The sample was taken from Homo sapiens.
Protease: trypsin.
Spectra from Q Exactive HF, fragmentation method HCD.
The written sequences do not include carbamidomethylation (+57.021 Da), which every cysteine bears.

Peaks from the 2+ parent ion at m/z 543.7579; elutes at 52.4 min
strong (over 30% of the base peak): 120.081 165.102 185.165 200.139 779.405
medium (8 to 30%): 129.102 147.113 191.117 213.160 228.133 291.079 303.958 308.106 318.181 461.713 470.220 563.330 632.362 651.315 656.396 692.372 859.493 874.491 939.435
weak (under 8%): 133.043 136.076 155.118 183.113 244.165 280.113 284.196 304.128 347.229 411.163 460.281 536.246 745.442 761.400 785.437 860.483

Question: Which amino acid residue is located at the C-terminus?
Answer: Lysine, written K.

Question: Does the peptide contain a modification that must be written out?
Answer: No, nothing to report.

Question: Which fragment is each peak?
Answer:
147.113  y1 +K
244.165  y2 +P
563.330  y4 +YR
692.372  y5 +E
779.405  y6 +S
939.435  y7 +C
470.220  y7(2+)
308.106  b2 +FC
129.102  y1-18
761.400  y6-18
461.713  y7-17(2+)
280.113  a2
536.246  int SEYR
120.081  F immonium
133.043  C(cam) immonium
136.076  Y immonium

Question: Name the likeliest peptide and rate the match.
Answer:
#1 FCSEYRPK (99%)

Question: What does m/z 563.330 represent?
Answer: That's y4 at m/z 563.330, in other words the last 4 residues (YRPK), charge 1+.

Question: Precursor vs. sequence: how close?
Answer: The error is +4.4 ppm, given a calculated m/z of 543.7555.

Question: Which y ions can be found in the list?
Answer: y1, y2, y4, y5, y6 and y7.

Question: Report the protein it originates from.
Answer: High mobility group protein B1 (HMGB1, P09429), residues 105 to 112; number of other genes with the same peptide: 1.